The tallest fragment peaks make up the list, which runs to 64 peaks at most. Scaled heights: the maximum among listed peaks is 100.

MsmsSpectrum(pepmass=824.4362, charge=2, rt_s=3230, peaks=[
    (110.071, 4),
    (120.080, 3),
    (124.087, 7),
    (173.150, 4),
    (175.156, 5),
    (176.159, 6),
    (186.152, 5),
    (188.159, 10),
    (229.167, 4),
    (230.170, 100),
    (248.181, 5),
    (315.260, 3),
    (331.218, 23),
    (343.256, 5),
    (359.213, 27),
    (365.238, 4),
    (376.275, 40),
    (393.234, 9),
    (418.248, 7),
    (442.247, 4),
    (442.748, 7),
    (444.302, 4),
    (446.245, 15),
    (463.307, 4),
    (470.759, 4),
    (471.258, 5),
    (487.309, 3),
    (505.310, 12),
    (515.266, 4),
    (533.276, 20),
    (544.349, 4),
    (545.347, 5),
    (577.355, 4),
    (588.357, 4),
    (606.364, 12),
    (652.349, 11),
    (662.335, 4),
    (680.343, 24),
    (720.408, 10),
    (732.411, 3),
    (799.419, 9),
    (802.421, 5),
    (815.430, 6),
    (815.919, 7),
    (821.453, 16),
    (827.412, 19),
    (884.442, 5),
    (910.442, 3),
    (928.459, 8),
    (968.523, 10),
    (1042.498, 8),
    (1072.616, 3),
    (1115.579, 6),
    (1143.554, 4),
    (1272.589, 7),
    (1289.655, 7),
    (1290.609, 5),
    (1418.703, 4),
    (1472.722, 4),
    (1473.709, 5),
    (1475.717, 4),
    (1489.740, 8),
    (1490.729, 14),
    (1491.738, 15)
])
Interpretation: [TMT6plex]-ESSFFTNTEK[TMT6plex] (0.99)
Modifications: a TMT 6/10/11-plex tag on the N-terminus and a TMT 6/10/11-plex tag on K10
Elemental formula: C68[13C]8H116N14[15N]2O24
Calculated monoisotopic mass: 1646.8557 Da
Error: +1.3 ppm
Intensity explained: 68%
Bonds covered: 9 of 9
From protein: Kinesin-like protein KIF15 (Kif15, Q6P9L6)
Protein positions: 574-583
Organism: Mus musculus
Order not fixed by the main ion series: none
Peak annotations:
376.28 y1
606.36 y3
720.41 y4
821.45 y5
968.52 y6
1115.58 y7
1289.66 y9
359.21 b1
446.25 b2
533.28 b3
680.34 b4
827.41 b5
928.46 b6
1042.50 b7
1143.55 b8
1272.59 b9
487.31 y2-H2O
588.36 y3-H2O
515.27 b3-H2O
662.34 b4-H2O
910.44 b6-H2O
331.22 a1
418.25 a2
652.35 a4
799.42 a5
815.43 parent-H2O 2+
815.92 parent-NH3 2+
120.08 Imm-F
230.17 whole tag

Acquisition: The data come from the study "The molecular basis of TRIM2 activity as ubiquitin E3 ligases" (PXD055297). Species in the dataset: Homo sapiens and Mus musculus. Protease for the digest: trypsin. Tandem mass spectra were obtained by HCD.